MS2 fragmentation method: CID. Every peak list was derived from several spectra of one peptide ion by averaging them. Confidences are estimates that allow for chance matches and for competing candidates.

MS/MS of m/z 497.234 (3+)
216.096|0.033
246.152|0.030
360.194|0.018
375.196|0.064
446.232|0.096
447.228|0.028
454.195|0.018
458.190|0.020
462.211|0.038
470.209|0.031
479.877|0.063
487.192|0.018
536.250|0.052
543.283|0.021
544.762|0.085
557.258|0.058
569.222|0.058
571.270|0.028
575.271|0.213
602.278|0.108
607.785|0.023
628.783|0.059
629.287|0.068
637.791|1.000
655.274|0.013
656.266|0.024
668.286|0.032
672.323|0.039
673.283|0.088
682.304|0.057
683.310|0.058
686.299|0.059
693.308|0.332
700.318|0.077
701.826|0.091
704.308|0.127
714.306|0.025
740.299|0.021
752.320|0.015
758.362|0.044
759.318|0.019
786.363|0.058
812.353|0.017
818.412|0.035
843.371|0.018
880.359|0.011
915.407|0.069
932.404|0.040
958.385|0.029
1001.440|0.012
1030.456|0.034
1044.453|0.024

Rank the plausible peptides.
  SQADRDLEEAEAR, 99%

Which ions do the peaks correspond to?
637.791,y11++
693.308,y12-NH3++
575.271,y5+
704.308,y6+
602.278,y10++
446.232,y4+
701.826,y12++
673.283,b6+
544.762,y9++
915.407,b8+
629.287,y11-NH3++
375.196,y3+
628.783,y11-H2O++
686.299,y6-H2O+
786.363,b7+
557.258,y5-H2O+
536.250,y9-NH3++
758.362,a7+
932.404,y8+
216.096,b2+
246.152,y2+
447.228,y4+ isotope
1044.453,b9+
656.266,b6-NH3+
458.190,y8-NH3++
487.192,internal DLEE
655.274,b6-H2O+

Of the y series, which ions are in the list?
y2, y3, y4, y5, y6, y8, y9, y10, y11 and y12.

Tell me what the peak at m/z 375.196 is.
m/z 375.196, ion y3+, the last 3 residues (EAR), charge 1+.